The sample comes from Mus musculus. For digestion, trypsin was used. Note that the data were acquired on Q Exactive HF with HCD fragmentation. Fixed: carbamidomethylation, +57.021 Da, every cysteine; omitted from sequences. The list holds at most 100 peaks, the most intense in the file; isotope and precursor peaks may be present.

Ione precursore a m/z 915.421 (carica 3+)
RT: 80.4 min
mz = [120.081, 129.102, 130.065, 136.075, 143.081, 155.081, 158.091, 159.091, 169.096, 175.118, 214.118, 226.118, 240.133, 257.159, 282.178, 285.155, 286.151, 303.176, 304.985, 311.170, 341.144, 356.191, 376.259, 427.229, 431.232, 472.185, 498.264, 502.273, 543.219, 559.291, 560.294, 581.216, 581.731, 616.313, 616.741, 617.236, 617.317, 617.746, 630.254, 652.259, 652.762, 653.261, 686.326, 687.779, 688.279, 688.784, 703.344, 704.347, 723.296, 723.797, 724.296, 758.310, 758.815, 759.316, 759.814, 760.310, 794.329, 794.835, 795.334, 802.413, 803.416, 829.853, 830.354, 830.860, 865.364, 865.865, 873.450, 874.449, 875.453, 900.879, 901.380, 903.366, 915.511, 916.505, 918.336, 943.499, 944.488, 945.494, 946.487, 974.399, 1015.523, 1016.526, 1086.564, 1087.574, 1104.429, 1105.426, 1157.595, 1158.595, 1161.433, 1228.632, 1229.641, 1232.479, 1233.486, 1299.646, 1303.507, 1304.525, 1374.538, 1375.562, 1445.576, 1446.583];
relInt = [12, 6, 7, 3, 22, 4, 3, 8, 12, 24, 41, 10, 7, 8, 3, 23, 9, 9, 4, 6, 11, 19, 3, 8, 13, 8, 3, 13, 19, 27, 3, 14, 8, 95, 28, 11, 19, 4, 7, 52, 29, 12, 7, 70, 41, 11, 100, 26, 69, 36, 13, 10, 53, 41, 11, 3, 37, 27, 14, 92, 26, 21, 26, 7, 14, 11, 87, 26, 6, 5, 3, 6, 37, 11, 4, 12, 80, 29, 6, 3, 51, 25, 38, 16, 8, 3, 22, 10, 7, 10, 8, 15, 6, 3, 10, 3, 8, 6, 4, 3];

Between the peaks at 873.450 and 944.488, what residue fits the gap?
A residue mass of 71.037, that of alanine (A), matches the observed gap of 71.038.

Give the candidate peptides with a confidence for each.
1. GPADMASQCWGAAAAAAAAAAAVSGGAQQR	0.95

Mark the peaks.
m/z 703.344: y(7)
m/z 616.313: y(6)
m/z 802.413: y(8)
m/z 873.450: y(9)
m/z 944.488: y(10)
m/z 1015.523: y(11)
m/z 214.118: internal AAA
m/z 1086.564: y(12)
m/z 945.494: y(10) isotope
m/z 559.291: y(5)
m/z 803.416: y(8) isotope
m/z 874.449: y(9) isotope
m/z 704.347: y(7) isotope
m/z 1016.526: y(11) isotope
m/z 175.118: y(1)
m/z 285.155: internal AAAA
m/z 143.081: internal AA
m/z 1157.595: y(13)
m/z 543.219: b(6)
m/z 617.317: y(6) isotope
m/z 1087.574: y(12) isotope
m/z 1232.479: b(12)
m/z 431.232: y(3)
m/z 502.273: y(4)
m/z 169.096: internal PA
m/z 341.144: b(4)
m/z 1228.632: y(14)
m/z 758.310: b(8)
m/z 1158.595: y(13) isotope
m/z 226.118: b(3)
m/z 1303.507: b(13)
m/z 286.151: y(2)-NH3
m/z 303.176: y(2)
m/z 472.185: b(5)
m/z 159.091: imm. W
m/z 1104.429: b(10)
m/z 1374.538: b(14)
m/z 1229.641: y(14) isotope
m/z 686.326: y(7)-NH3
m/z 630.254: b(7)
m/z 1161.433: b(11)
m/z 875.453: y(9) 2nd isotope
m/z 1233.486: b(12) isotope
m/z 155.081: b(2)
m/z 1445.576: b(15)
m/z 918.336: b(9)
m/z 560.294: y(5) isotope
m/z 158.091: y(1)-NH3
m/z 1446.583: b(15) isotope
m/z 1105.426: b(10) isotope